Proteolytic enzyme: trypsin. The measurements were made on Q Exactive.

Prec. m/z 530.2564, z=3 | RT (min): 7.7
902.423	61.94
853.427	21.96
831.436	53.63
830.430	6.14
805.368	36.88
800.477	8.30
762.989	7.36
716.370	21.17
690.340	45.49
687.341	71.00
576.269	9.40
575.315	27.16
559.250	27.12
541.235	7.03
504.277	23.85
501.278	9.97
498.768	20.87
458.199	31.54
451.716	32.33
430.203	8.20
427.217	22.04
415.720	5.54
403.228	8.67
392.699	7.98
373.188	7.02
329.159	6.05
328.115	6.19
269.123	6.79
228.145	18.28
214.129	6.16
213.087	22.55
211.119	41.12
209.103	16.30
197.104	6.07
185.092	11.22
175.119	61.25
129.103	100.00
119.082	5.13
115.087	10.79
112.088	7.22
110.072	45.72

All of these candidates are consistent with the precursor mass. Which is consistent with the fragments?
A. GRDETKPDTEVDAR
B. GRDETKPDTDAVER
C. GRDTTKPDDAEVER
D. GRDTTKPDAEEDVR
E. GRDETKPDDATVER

Select E (GRDETKPDDATVER).

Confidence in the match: 99%
Ions assigned:
y1	175.12
y3	403.23
y4	504.28
y5	575.32
y6	690.34
y7	805.37
y8	902.42
y8^2	451.72
b2	214.13
b3	329.16
b4	458.20
b5	559.25
b6	687.34
b7^2	392.70
b2-17	197.10
b5-18	541.24
a4	430.20
int PD-28	185.09
int PD	213.09
int PDD	328.12
imm. R-17	112.09